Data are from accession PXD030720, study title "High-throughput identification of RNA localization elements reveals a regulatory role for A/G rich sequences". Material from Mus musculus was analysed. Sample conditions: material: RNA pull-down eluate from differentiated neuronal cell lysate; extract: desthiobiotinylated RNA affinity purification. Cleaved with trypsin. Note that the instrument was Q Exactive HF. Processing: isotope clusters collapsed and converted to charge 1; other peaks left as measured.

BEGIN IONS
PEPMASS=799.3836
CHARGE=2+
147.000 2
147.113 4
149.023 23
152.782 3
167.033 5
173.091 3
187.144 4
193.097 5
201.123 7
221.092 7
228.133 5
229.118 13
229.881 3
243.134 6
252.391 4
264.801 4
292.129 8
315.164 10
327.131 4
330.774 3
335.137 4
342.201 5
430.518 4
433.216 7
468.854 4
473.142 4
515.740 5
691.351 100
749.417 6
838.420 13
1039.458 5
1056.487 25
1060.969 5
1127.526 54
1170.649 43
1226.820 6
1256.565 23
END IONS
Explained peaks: {"201.12": "a(2)", "229.12": "b(2)", "243.13": "LE internal", "342.20": "b(3)", "433.22": "y(4)-17", "691.35": "y(7)", "838.42": "y(8)", "1039.46": "y(9)-17", "1056.49": "y(9)", "1127.53": "y(10)", "1256.57": "y(11)"}
Sequence: LDLEAW[Dioxidation]FPGSGAFR
How sure: low, 40%
Precursor neutral mass: 1596.753 Da